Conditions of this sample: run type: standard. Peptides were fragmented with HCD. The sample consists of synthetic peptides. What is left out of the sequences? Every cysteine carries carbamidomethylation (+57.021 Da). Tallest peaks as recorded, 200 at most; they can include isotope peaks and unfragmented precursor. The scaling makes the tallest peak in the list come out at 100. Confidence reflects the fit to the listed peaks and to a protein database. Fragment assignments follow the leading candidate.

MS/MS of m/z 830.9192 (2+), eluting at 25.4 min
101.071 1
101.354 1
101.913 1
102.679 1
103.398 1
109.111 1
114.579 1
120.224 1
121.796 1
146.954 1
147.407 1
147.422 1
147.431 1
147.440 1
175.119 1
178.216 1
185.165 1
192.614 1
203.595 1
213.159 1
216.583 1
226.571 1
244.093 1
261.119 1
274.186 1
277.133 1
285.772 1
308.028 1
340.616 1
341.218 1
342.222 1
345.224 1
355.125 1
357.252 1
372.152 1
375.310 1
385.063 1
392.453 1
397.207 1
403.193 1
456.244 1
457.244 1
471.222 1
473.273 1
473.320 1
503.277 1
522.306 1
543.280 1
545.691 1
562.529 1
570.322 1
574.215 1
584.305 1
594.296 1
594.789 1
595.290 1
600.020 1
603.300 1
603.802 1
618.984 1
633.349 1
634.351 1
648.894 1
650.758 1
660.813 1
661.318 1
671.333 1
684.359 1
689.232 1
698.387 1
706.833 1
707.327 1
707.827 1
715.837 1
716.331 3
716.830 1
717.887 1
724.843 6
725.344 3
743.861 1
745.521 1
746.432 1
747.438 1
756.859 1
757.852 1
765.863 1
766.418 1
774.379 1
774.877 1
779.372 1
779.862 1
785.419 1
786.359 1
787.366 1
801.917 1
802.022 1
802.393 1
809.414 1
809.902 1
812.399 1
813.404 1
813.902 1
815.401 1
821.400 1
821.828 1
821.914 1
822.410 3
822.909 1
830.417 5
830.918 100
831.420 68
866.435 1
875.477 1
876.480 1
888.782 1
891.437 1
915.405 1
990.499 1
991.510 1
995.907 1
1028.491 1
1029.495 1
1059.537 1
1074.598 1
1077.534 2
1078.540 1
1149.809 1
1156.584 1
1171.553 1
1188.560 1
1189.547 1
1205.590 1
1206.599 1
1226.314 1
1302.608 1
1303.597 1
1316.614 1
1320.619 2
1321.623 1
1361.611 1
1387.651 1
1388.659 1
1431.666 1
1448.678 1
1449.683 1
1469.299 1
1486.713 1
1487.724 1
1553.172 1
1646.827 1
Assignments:
101.071  imm. Q
175.119  y1
185.165  a2
213.159  b2
244.093  int(QD)
274.186  y2
341.218  b3
342.222  b3 isotope
345.224  y3
372.152  int(QDQ)
456.244  b4
457.244  b4 isotope
471.222  int(VQDQ)
473.320  y4
584.305  b5
594.296  y10-H2O²⁺
594.789  y10-NH3²⁺
595.290  y10-NH3²⁺ isotope
603.300  y10²⁺
603.802  y10²⁺ isotope
633.349  y5
634.351  y5 isotope
660.813  y11²⁺
661.318  y11²⁺ isotope
671.333  b6
715.837  y12-H2O²⁺
716.331  y12-NH3²⁺
716.830  y12-NH3²⁺ isotope
724.843  y12²⁺
725.344  y12²⁺ isotope
743.861  b13²⁺
746.432  y6
747.438  y6 isotope
765.863  y13-NH3²⁺
774.379  y13²⁺
774.877  y13²⁺ isotope
786.359  b7
787.366  b7 isotope
821.914  precursor-H2O²⁺
822.410  precursor-NH3²⁺
822.909  precursor-NH3²⁺ isotope
830.918  precursor²⁺
831.420  precursor²⁺ isotope
875.477  y7
876.480  y7 isotope
915.405  b8
990.499  y8
991.510  y8 isotope
1028.491  b9
1029.495  b9 isotope
1077.534  y9
1078.540  y9 isotope
1188.560  y10-NH3
1205.590  y10
1206.599  y10 isotope
1302.608  y11-H2O
1316.614  b11
1320.619  y11
1321.623  y11 isotope
1387.651  b12
1388.659  b12 isotope
1448.678  y12
1449.683  y12 isotope
1486.713  b13
1487.724  b13 isotope
Call: LVQDQSDELCKAVR [near certain]
Modifications: only the fixed ones
Elemental formula: C68H117N21O25S
Precursor mass error: -0.7 ppm
Measured neutral mass: 1659.824 Da
Residues the ladder does not order: none